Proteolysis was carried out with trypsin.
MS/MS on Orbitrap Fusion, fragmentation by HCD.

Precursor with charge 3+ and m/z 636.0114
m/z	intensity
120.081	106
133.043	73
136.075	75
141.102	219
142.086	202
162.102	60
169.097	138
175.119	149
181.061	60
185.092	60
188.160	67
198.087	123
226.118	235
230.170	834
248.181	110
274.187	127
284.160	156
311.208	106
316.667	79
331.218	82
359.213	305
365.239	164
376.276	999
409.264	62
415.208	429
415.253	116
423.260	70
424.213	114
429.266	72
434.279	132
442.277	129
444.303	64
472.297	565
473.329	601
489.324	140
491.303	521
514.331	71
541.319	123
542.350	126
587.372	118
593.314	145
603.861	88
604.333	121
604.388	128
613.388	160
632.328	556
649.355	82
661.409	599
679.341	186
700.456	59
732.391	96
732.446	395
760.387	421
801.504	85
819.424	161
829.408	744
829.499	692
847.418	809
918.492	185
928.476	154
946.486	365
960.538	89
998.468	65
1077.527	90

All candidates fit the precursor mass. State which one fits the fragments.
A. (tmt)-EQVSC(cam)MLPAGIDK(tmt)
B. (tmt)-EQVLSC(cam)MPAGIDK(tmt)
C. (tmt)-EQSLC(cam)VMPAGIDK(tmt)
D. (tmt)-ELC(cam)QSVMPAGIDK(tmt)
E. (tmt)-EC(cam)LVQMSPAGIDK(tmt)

Candidate D, (tmt)-ELC(cam)QSVMPAGIDK(tmt). Match counts for b and y ions: 9 for A, 11 for B, 12 for C, 15 for D and 10 for E.

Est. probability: 99%
Peaks accounted for:
133.043,imm C(cam)
141.102,int PA-CO
169.097,int PA
226.118,int PAG
230.170,cleaved tag
331.218,a1
359.213,b1
376.276,y1
415.253,y6++
444.303,a2
472.297,b2
491.303,y2
604.333,a3
604.388,y3
632.328,b3
661.409,y4
732.391,a4
732.446,y5
760.387,b4
819.424,a5
829.408,b5-H2O
829.499,y6
847.418,b5
918.492,a6
928.476,b6-H2O
946.486,b6
960.538,y7
1077.527,b7